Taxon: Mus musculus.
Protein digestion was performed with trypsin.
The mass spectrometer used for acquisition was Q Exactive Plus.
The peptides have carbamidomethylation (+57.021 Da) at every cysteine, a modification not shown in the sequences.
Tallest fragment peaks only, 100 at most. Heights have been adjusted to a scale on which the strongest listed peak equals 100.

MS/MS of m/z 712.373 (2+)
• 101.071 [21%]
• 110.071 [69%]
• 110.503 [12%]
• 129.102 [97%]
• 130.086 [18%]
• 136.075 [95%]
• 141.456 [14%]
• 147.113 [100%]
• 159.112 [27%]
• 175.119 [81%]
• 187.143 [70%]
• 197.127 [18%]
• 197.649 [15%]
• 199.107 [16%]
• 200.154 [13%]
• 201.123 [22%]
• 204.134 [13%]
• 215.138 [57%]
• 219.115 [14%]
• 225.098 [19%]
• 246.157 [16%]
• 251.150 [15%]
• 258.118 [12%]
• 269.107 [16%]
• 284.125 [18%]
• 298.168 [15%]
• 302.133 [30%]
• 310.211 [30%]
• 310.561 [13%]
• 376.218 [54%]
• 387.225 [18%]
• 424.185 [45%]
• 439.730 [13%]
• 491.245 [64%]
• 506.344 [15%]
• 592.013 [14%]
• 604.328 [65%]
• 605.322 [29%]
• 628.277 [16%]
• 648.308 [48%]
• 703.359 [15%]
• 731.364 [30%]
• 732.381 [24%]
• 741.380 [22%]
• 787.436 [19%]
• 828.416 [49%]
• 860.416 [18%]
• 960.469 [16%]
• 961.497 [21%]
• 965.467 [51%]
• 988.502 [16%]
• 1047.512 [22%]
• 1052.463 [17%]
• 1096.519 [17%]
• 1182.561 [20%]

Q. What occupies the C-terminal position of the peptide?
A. K = lysine.

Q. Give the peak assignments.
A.
- y1, 147.113
- y4, 376.218
- y5, 491.245
- y6, 604.328
- y7, 741.380
- y8, 828.416
- y10, 1096.519
- b2, 215.138
- y1-H2O, 129.102
- y1-NH3, 130.086
- b2-H2O, 197.127
- b3-H2O, 310.211
- a2, 187.143
- p-H2O^2, 703.359
- internal-HS, 225.098
- internal-HI, 251.150
- internal-MH, 269.107
- imm H, 110.071

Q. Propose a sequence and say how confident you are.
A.
1) LTIMHSHIN[+0.9840]GATK - 99%

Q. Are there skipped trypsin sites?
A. None present.

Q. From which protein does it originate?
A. E3 ubiquitin/ISG15 ligase TRIM25 (Trim25, Q61510), residues 205 to 217.

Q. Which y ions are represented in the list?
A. y1, y4, y5, y6, y7, y8 and y10.

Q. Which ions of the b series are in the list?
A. b2.